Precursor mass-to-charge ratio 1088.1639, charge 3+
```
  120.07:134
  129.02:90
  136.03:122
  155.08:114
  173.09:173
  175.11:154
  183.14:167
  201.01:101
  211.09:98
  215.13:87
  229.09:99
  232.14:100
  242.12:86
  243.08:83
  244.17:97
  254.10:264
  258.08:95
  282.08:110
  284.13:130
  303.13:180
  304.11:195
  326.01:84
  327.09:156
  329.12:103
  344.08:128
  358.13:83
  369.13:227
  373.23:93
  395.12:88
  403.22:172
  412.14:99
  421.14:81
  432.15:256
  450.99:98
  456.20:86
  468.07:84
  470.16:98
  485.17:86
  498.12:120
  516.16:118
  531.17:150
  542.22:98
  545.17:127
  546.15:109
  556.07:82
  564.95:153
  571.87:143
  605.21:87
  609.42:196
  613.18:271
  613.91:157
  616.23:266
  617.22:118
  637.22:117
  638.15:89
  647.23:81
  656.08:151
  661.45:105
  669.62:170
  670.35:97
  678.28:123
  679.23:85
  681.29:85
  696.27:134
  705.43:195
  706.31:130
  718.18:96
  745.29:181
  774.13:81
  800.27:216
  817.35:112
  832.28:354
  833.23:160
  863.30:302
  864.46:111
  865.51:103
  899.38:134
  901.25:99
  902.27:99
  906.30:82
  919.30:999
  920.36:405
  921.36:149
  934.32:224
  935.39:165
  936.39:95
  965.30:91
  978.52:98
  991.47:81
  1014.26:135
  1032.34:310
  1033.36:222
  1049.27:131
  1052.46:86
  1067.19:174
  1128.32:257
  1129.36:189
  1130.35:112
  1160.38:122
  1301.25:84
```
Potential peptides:
1. HEQELYVDNPLAAMFDDGPADAGQFQVER - 0.99
Modified residues: none; Formula: C142H208N38O49S; Precursor error: +0.8 ppm; Explained intensity: 27%; Backbone bonds with an ion: 14 of 28; Protein match: Zinc finger protein hangover (hang, Q9VXG1); Taxon: Drosophila melanogaster; Observed mass: 3261.470 Da; Residues the ladder does not order: H1-Q3, E4-L5, D8-N9, P10-A12, A13-A20, G23-Q24
Peak identities:
| m/z | ion |
|---|---|
| 1032.34 | y9-17 |
| 863.30 | y7 |
| 1128.32 | b9 |
| 934.32 | y8 |
| 1033.36 | y9-17 iso1 |
| 800.27 | b6 |
| 304.11 | y2 |
| 705.43 | b12^2+ |
| 1129.36 | b9 iso1 |
| 403.22 | y3 |
| 935.39 | y8 iso1 |
| 175.11 | y1 |
| 564.95 | b9^2+ |
| 531.17 | y4 |
| 1014.26 | b8 or b18-18^2+ |
| 899.38 | b7 |
| 120.07 | Imm-F |
| 1049.27 | y9 |
| 678.28 | y5 |
| 136.03 | Imm-Y |
| 637.22 | b5 |
| 864.46 | y7 iso1 |
| 395.12 | b3 |

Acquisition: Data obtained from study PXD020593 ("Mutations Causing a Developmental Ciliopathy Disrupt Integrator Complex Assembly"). The study's record names Drosophila melanogaster and Homo sapiens. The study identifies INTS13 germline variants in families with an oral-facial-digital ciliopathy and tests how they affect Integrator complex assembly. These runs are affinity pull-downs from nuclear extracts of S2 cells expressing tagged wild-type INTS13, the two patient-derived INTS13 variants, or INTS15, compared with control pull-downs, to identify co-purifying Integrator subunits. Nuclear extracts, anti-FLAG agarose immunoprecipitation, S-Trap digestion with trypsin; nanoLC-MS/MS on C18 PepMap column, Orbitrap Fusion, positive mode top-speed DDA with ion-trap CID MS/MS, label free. The sample: strain: S2. Proteins were proteolysed with trypsin. Acquired on Orbitrap Fusion. Fragment tolerance: 0.5 m/z.